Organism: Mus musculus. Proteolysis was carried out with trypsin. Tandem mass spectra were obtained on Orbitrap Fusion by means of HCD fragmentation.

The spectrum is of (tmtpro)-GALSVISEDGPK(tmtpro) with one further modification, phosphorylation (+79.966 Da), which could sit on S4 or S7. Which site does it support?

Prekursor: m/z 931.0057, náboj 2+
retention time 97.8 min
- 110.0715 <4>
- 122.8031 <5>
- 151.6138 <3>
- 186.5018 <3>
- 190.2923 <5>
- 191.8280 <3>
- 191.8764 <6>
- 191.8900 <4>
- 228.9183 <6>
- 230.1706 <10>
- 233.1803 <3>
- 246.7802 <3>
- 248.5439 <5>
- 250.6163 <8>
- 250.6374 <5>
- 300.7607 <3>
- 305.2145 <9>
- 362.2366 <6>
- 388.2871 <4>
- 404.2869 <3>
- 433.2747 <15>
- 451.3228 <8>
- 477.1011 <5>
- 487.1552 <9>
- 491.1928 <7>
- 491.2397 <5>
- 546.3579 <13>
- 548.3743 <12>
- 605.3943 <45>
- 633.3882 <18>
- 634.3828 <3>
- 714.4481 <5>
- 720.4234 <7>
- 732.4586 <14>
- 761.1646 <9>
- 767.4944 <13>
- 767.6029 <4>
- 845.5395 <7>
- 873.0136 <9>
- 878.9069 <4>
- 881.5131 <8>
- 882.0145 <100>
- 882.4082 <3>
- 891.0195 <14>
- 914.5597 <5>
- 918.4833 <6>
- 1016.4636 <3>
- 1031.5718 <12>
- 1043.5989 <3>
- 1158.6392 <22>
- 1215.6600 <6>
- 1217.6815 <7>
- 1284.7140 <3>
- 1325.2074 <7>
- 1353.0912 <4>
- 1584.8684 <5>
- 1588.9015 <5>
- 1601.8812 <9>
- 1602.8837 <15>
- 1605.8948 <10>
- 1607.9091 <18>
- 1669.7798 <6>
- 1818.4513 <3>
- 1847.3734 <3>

b4 at 633.3882, b5 at 732.4586 and b6 at 845.5395 will fit S7 but will not fit S4. The site is S7, and the peptide is written (tmtpro)-GALSVIS(ph)EDGPK(tmtpro).

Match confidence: 99%
Fragment ions: 305.2145 -> cleaved tag; 362.2366 -> b1; 433.2747 -> b2; 451.3228 -> y1; 546.3579 -> b3; 548.3743 -> y2; 605.3943 -> y3; 633.3882 -> b4; 714.4481 -> b5-H2O; 720.4234 -> y4; 732.4586 -> b5; 845.5395 -> b6; 882.0145 -> precursor-H3PO4^2; 914.5597 -> b7-H3PO4; 918.4833 -> y6-H3PO4; 1016.4636 -> y6; 1031.5718 -> y7-H3PO4; 1043.5989 -> b8-H3PO4; 1158.6392 -> b9-H3PO4; 1215.6600 -> b10-H3PO4; 1217.6815 -> y9-H3PO4